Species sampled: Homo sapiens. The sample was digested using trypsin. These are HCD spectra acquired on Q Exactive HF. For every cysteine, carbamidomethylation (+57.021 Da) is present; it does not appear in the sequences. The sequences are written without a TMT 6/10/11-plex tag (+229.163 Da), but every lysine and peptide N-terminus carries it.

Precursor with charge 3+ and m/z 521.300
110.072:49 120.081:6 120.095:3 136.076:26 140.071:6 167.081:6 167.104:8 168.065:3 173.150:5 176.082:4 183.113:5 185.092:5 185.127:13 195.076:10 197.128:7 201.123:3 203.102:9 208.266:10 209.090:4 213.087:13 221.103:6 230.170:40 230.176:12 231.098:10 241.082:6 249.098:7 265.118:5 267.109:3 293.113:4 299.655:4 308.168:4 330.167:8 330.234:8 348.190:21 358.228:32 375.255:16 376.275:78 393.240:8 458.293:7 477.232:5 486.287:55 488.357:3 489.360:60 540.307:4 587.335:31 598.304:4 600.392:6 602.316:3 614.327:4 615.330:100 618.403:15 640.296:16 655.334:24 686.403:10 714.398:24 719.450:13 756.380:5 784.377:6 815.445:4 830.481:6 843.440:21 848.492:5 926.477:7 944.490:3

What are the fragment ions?
| m/z | ion |
|---|---|
| 615.33 | b3 |
| 376.28 | y1 |
| 489.36 | y2 |
| 486.29 | b2 |
| 230.17 | tag ion |
| 358.23 | b1 |
| 587.34 | a3 |
| 714.40 | b4 |
| 843.44 | b5 |
| 618.40 | y3 |
| 213.09 | int ET-H2O |
| 719.45 | y4 |
| 686.40 | a4 |
| 231.10 | int ET |
| 203.10 | int ET-CO |
| 330.17 | int VET |
| 330.23 | a1 |
| 926.48 | b6-H2O |
| 458.29 | a2 |
| 600.39 | y3-H2O |
| 830.48 | y5-H2O |
| 848.49 | y5 |
| 815.45 | a5 |
| 598.30 | b3-NH3 |
| 944.49 | b6 |

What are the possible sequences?
1. QQEVETELK - 99%

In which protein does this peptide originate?
U1 small nuclear ribonucleoprotein 70 kDa (SNRNP70, P08621), residues 79 to 87.